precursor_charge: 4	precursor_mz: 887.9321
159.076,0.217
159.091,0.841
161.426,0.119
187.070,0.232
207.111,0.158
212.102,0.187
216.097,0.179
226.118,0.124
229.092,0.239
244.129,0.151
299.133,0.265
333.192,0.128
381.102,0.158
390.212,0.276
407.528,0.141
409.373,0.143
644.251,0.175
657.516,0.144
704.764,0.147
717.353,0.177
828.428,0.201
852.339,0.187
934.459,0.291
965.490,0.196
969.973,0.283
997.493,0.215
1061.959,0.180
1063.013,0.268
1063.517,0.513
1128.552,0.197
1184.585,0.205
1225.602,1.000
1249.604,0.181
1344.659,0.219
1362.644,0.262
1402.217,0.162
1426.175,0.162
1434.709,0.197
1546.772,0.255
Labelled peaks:
a(2)	159.076
imm W	159.091
b(2)	187.070
int(NP)	212.102
int(NN)	229.092
int(DK)	244.129
int(PNS)	299.133
y(2)	333.192
y(3)	390.212
y(12)^2	717.353
y(7)	828.428
y(16)^2	934.459
y(8)	965.490
y(17)^2	969.973
y(18)^2	1063.013
y(18)^2+i	1063.517
y(9)	1128.552
y(10)	1225.602
y(11)-H2O	1344.659
y(11)	1362.644
y(13)	1546.772
Putative peptide: GENNPNSLLDKEIWASAYIAHPYHHSTIGWK (confidence 0.90)
Modified residues: none | Chemical formula: C162H234N44O47 | Monoisotopic mass: 3547.7273 Da | Mass error: -7.9 ppm | Matched intensity: 68% | Bond coverage: 13 of 30 | Protein match: Peptidase family M16 domain protein (Fjoh_2012, A5FIC9) | Position in protein: 168-198 | Organism: Flavobacterium johnsoniae | Order not fixed by the main ion series: G1-E2, N3-I13, S16-Y18, H25-I28, W30-K31

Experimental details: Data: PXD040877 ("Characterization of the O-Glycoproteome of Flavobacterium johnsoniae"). The sample analysed here came from Flavobacterium johnsoniae UW101. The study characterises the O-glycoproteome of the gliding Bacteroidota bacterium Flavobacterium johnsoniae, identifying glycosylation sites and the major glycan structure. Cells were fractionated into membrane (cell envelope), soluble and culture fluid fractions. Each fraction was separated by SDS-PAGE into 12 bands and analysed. For digestion, trypsin was used. The data come from Orbitrap Fusion Lumos.